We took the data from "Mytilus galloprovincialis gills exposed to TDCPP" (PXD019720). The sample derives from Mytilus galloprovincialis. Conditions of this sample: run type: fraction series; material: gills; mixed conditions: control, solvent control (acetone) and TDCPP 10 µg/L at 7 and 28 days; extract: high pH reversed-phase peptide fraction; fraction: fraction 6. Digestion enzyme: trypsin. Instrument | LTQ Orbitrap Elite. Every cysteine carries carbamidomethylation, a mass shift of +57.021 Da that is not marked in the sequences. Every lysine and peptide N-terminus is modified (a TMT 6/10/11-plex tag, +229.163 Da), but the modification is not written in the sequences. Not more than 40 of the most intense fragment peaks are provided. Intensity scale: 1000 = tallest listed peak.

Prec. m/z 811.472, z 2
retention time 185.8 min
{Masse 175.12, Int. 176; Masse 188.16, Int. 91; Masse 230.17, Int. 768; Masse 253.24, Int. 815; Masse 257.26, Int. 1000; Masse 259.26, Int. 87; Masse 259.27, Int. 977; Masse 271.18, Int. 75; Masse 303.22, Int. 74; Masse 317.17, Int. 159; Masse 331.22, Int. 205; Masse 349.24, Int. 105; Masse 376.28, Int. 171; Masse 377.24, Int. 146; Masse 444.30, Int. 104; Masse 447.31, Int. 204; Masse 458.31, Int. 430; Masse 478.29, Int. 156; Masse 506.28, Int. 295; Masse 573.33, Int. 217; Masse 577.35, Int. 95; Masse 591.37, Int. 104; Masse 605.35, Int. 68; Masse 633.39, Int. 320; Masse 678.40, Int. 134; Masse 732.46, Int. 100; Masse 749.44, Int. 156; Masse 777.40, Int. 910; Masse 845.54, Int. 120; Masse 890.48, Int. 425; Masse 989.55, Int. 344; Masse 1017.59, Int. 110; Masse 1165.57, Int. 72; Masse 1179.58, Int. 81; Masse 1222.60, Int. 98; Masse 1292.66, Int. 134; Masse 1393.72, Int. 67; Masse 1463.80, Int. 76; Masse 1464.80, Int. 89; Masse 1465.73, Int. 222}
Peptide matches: {"FEVGDLVWAK": 0.99}
Molecular formula: C72[13C]8H122N14[15N]2O19
Theoretical neutral mass: 1620.9281 Da
Share of listed intensity explained: 43%
Backbone bonds with an ion: 8 of 9
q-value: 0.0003
Source protein: PWWP domain-containing protein (MGAL_10B084722, A0A8B6FRZ9)
Location: 5-14
Species: Mytilus galloprovincialis
Residues the ladder does not order: G4-D5
Identified fragments:
mz,ion
230.17,tag ion
349.24,a1
376.28,y1
377.24,b1
447.31,y2
478.29,a2
506.28,b2
577.35,a3
605.35,b3
633.39,y3
732.46,y4
777.40,b5
845.54,y5
890.48,b6
989.55,b7
1017.59,y7
Probably co-isolated: TIFSAWDDGIIR, charge 2, m/z 811.94; its peaks: y1 175.12, b2 444.30, y4 458.31, y5 573.33, b3 591.37, b4 678.40, b5 749.44, b8 1165.57, y10 1179.58, b9 1222.60, y11 1292.66